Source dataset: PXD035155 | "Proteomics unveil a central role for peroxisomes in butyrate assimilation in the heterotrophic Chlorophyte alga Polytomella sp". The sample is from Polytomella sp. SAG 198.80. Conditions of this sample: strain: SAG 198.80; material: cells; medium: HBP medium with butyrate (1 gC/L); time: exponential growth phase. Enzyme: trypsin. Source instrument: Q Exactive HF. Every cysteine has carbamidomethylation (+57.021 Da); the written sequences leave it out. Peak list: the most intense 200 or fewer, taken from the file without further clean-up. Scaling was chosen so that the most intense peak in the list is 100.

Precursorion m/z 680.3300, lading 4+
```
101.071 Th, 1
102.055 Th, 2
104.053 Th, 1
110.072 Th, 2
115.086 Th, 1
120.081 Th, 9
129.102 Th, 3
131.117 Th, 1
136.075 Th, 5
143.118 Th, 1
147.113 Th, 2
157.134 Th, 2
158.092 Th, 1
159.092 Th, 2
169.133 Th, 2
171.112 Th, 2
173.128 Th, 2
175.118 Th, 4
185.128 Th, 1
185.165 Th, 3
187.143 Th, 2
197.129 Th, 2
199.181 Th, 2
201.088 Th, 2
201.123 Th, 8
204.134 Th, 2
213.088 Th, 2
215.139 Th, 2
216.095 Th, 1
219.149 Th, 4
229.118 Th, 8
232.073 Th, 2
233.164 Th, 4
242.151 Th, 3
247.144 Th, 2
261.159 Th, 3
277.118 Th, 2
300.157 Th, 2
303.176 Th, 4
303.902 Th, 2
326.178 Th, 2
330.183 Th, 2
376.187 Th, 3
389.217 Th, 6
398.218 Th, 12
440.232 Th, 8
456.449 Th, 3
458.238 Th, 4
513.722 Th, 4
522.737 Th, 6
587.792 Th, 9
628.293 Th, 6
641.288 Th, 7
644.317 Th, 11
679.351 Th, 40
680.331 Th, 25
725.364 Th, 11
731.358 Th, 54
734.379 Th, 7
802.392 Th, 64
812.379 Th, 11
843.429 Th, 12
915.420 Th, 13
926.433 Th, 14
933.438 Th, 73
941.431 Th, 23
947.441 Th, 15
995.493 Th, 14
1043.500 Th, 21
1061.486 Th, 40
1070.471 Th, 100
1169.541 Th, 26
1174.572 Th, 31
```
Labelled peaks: b9 (1070.471), y8 (933.438), y7 (802.392), y6 (731.358), y9 (1061.486), y10 (1174.572), b10 (1169.541), prec(4+) (680.331), b8 (941.431), y8-18 (915.420), b3 (398.218), b7 (812.379), y5 (644.317), b6 (725.364), y10(2+) (587.792), imm F (120.081), y3 (440.232), internal EV-28 (201.123), internal EV (229.118), internal FLQ (389.217), y9-17(2+) (522.737), y2 (303.176), y1 (175.118), a2 (233.164), internal VF-28 (219.149), b2 (261.159), internal EVF (376.187), internal LQ (242.151), internal VF (247.144), imm E (102.055), imm H (110.072), internal ASG (216.095), y1-17 (158.092), imm M (104.053), imm Q (101.071)
Candidate: IFHPETSEEVEVFLQMASGFHQR
Certainty: 99%
Competing matches: none
PTMs: none; Chemical formula: C122H180N32O37S; Calculated monoisotopic mass: 2717.2908 Da; Share of listed intensity explained: 75%; Cleavages seen: 16 of 22; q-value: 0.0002; Protein match: FAD-binding PCMH-type domain-containing protein (PPAR00522_LOCUS5115, A0A7S0UPY4); Observed mass: 2717.291 Da; Stretches of unproven order: I1-F2, P4-T6, E11-F13, G19-F20